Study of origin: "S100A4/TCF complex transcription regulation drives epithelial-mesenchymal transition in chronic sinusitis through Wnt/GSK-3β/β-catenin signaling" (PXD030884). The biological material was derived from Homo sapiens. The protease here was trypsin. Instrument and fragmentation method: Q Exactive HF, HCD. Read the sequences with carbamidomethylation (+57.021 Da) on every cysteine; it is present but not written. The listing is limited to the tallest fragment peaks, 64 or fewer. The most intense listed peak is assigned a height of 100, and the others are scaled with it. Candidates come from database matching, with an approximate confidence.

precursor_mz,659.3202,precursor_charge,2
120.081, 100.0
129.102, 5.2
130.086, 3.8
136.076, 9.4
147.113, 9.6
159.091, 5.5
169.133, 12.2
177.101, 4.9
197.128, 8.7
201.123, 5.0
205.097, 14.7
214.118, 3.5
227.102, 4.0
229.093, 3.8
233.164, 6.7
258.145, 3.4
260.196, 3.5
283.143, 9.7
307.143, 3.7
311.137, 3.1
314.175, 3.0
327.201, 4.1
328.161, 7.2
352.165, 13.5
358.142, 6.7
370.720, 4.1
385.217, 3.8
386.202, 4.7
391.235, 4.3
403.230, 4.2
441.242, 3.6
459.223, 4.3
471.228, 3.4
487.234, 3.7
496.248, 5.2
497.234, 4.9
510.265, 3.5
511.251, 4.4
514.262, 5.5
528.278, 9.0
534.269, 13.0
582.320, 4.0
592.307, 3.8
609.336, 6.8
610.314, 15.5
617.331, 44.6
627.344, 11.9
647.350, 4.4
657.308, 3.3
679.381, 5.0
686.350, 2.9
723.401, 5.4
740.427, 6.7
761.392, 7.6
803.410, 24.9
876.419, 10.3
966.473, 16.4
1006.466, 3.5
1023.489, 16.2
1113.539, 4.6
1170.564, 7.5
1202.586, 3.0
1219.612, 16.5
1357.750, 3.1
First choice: FGFYWPEMLK
Confidence in the match: 99%
Also possible: nothing close
Mass error: -0.4 ppm
Matched intensity: 53%
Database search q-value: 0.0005
Termini: one end was not made by the enzyme
Peaks accounted for: 147.113: y1+, 260.196: y2+, 391.235: y3+, 617.331: y5+, 803.410: y6+, 966.473: y7+, 1113.539: y8+, 1170.564: y9+, 205.097: b2+, 352.165: b3+, 129.102: y1-H2O+, 130.086: y1-NH3+, 177.101: a2+, 227.102: internal PE, 283.143: internal FY-CO, 311.137: internal FY, 358.142: internal PEM, 471.228: internal PEML, 120.081: F immonium, 136.076: Y immonium, 159.091: W immonium